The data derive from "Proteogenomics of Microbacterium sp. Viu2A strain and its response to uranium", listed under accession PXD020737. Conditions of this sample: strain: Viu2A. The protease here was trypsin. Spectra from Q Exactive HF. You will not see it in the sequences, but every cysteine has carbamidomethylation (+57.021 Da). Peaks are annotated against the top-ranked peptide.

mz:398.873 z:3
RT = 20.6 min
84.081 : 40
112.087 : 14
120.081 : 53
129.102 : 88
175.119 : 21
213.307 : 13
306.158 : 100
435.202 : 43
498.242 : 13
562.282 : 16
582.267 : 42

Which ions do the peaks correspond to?
84.081	Imm-K-NH3
112.087	Imm-R-NH3
120.081	Imm-F
175.119	y1
306.158	y2
435.202	y3
498.242	y7++
562.282	y8++
582.267	y4

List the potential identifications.
1. AKRQEFEMR, 0.99

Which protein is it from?
Translation initiation factor IF-2 (infB, A0A2T7WXP8, Microbacterium testaceum), residues 312 to 320; the same sequence is also encoded elsewhere (other genes: 2).